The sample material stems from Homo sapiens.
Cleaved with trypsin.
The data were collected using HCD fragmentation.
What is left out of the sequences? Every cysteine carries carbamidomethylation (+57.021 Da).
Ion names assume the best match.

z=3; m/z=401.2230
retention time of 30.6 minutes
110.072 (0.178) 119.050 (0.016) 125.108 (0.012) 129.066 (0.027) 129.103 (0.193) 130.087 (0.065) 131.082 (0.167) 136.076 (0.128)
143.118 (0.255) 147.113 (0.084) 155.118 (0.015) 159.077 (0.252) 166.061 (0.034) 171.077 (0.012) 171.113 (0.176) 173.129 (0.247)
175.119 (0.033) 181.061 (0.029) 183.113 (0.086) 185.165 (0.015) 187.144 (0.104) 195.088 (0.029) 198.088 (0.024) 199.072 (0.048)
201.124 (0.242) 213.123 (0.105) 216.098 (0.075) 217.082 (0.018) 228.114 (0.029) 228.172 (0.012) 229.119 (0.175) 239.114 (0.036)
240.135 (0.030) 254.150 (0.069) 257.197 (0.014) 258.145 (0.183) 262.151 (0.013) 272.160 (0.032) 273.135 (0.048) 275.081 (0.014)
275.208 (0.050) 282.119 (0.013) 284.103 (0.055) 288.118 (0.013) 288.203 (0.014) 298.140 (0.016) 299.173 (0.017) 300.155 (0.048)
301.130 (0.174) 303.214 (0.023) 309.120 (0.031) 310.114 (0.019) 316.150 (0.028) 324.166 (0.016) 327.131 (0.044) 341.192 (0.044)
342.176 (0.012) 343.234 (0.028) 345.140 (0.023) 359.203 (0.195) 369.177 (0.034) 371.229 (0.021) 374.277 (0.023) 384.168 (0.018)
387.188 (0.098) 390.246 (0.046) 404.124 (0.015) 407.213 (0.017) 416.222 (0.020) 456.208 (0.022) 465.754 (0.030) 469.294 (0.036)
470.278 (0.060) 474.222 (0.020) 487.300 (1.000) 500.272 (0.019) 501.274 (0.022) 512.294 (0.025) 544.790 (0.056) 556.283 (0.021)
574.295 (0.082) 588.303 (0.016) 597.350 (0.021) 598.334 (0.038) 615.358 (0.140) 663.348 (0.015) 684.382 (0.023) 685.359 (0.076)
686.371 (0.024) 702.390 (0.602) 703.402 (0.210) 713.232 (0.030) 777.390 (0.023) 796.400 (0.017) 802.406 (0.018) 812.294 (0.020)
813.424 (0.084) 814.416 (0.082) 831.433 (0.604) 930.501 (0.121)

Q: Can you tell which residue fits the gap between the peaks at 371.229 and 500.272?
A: A gap of 129.043 fits glutamate (E), residue mass 129.043.

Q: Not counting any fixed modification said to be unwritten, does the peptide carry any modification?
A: No.

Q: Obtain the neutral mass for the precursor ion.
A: The expression (m/z − 1.00728) × 3 evaluates to 1200.647 Da.

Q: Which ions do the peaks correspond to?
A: y4 (487.300); y7 (831.433); y6 (702.390); internal AV-CO (143.118); internal SA (159.077); a2 (173.129); b2 (201.124); y1-H2O (129.103); internal SAV (258.145); internal AV (171.113); internal VE (229.119); internal SA-CO (131.082); y5 (615.358); y8 (930.501); internal SAVE (387.188); b2-H2O (183.113); y7-H2O (813.424); y1 (147.113); y6-NH3 (685.359); internal SQ (216.098); b3-H2O (254.150); y1-NH3 (130.087); y10++ (544.790); internal ES-H2O (199.072); internal AVE (300.155); y3 (390.246); internal PSR (341.192); internal ESQ-H2O (327.131); y5-NH3 (598.334); b3 (272.160); internal SAV-H2O (240.135); y8++ (465.754); internal VES (316.150); a4 (343.234); internal SQ-H2O (198.088); y6-H2O (684.382); y2 (303.214); internal ESQ (345.140); y9++ (501.274); y5-H2O (597.350); b4 (371.229); y7++ (416.222); b5 (500.272); internal ES (217.082); y7-H2O++ (407.213); internal VES-H2O (298.140)

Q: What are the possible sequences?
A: ISAVESQPSRK [confident, 99%]

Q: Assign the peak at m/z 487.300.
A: The annotation at m/z 487.300 is y4, which stands for the last 4 residues (PSRK), charge 1+.

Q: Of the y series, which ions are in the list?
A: y1, y2, y3, y4, y5, y6, y7, y8, y9 and y10.